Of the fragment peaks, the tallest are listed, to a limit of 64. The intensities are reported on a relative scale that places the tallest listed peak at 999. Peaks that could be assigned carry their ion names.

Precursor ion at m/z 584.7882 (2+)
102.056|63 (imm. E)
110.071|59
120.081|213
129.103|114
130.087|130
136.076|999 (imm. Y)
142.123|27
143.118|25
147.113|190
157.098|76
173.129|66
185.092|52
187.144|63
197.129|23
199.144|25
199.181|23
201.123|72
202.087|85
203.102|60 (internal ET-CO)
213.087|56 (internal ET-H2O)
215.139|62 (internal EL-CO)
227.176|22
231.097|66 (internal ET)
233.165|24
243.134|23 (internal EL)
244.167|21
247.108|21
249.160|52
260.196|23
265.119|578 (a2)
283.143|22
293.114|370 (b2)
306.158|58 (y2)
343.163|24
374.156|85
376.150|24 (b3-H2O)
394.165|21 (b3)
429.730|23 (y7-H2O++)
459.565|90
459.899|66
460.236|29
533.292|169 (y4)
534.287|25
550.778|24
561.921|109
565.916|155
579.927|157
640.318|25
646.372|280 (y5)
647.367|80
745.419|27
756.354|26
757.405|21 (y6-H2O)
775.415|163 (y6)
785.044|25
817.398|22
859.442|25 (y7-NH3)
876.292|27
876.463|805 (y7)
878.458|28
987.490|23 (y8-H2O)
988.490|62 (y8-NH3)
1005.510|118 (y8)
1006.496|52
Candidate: YETELNLRM - 99%
PTMs: none
Protein: Keratin, type I cytoskeletal 14 (KRT14, P02533)
Location: 204-212
Taxon: Homo sapiens

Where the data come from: The analysed material came from Homo sapiens. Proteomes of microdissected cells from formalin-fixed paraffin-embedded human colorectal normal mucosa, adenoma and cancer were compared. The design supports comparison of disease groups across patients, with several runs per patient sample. Conditions of this sample: material: colorectal tissue, microdissected cells (FFPE); clinical group: normal mucosa. Dissociation method: HCD.